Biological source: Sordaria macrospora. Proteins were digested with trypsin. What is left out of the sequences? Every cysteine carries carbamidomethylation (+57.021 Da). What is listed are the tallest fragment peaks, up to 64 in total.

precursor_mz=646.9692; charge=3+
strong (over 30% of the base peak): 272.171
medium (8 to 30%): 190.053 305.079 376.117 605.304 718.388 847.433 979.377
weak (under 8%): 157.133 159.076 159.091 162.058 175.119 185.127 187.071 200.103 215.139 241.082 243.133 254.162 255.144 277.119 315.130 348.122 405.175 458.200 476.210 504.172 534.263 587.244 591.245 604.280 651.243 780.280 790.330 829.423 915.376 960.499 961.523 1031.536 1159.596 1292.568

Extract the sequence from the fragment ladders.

The precursor m/z of 646.9692 at charge 3+ translates to a neutral mass of 1937.886 Da.

For the y series, read from the C-terminus and start from water plus a proton (19.018):
y1 175.119: +156.101 = R
y2 272.171: +97.052 = P
y4 534.263: +262.092 = a gap that may be D + F, or M + M (this step gives no order)
y5 605.304: +71.041 = A
y6 718.388: +113.084 = L/I
y7 847.433: +129.045 = E
y8 960.499: +113.066 = L/I
y9 1031.536: +71.037 = A
y10 1159.596: +128.060 = Q
Remaining mass between the last y ion and MH+: 779.30 = unidentified residues

From the N-terminus, the b series, with one proton (1.007) as its origin:
b1 190.053: +189.046 = M(+15.99) with the terminal +42.01
b2 305.079: +115.026 = D
b3 376.117: +71.038 = A
b4 504.172: +128.055 = Q
b5 651.243: +147.071 = F
b6 780.280: +129.037 = E
b8 979.377: +199.097 = a gap that may be A + Q (this step gives no order)

The steps fix (ac)-M(ox)DAQFEQALELA[262.092]PR, where a mass stands for residues that they leave open. Leu and Ile weigh the same, so both are written L.

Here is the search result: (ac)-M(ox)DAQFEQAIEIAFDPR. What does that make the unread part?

Gap 262.092 -> FD (262.095)
Whole peptide: calculated 1937.883 Da, measured 1937.886.

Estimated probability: 0.99
Peak identities: 272.171 [y2], 190.053 [b1], 847.433 [y7], 305.079 [b2], 605.304 [y5], 718.388 [y6], 979.377 [b8], 376.117 [b3], 651.243 [b5], 175.119 [y1], 504.172 [b4], 405.175 [int(QFE)], 315.130 [int(DAQ)], 587.244 [b5-CH4SO], 960.499 [y8], 534.263 [y4], 476.210 [int(AQFE)], 255.144 [y2-NH3], 243.133 [int(IE)], 162.058 [a1], 187.071 [int(DA)], 780.280 [b6], 215.139 [int(IE-CO)], 254.162 [y2-H2O], 1031.536 [y9], 185.127 [int(AI)], 277.119 [int(FE)], 1159.596 [y10], 915.376 [b8-CH4SO], 200.103 [int(AQ)], 159.076 [int(DA-CO)], 829.423 [y7-H2O], 157.133 [int(AI-CO)], 348.122 [a3], 241.082 [b2-CH4SO]